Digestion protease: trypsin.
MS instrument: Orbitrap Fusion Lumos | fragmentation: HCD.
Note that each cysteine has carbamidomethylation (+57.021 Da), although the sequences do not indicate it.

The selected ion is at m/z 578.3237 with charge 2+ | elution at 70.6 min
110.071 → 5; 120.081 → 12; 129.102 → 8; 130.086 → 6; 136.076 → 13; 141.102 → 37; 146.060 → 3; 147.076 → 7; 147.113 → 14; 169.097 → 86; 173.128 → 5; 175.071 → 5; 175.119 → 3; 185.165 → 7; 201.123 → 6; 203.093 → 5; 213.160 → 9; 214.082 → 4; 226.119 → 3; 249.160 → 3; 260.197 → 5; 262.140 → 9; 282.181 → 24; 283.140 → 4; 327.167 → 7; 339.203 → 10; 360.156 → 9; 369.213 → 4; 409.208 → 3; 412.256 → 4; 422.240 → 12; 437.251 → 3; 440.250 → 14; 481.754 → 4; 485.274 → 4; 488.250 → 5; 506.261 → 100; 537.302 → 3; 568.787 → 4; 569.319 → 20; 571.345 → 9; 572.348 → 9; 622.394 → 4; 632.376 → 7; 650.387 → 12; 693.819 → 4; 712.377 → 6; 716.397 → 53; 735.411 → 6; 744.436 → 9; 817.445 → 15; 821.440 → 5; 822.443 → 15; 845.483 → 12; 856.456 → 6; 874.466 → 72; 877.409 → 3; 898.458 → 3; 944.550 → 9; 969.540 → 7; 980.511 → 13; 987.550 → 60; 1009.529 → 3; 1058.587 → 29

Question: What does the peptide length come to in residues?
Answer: 11 residues long.

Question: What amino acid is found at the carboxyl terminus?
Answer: K, that is, lysine.

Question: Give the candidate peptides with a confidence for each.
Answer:
1. PAIGTPIPFDK | confident, 99%

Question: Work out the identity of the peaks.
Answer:
- y4, 506.261
- b2, 169.097
- y8, 874.466
- y9, 987.550
- y6, 716.397
- a2, 141.102
- y10, 1058.587
- b3, 282.181
- prec-H2O 2+, 569.319
- y7, 817.445
- b5, 440.250
- y1, 147.113
- immonium F, 120.081
- b5-H2O, 422.240
- b7, 650.387
- b4, 339.203
- y2, 262.140
- PFD internal, 360.156
- y1-H2O, 129.102
- b7-H2O, 632.376
- y9-H2O, 969.540
- y8-H2O, 856.456
- y1-NH3, 130.086
- y4-H2O, 488.250
- IGTP internal, 369.213
- y9-H2O 2+, 485.274
- a5, 412.256
- a7, 622.394
- b6, 537.302
- b10, 1009.529
- y3, 409.208

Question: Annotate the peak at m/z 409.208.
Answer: Assignment for m/z 409.208: y3, i.e. the last 3 residues (FDK), charge 1+.

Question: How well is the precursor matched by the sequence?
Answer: Calculation gives m/z 578.3241, hence an error of -0.6 ppm.

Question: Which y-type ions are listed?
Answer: y1, y2, y3, y4, y6, y7, y8, y9 and y10.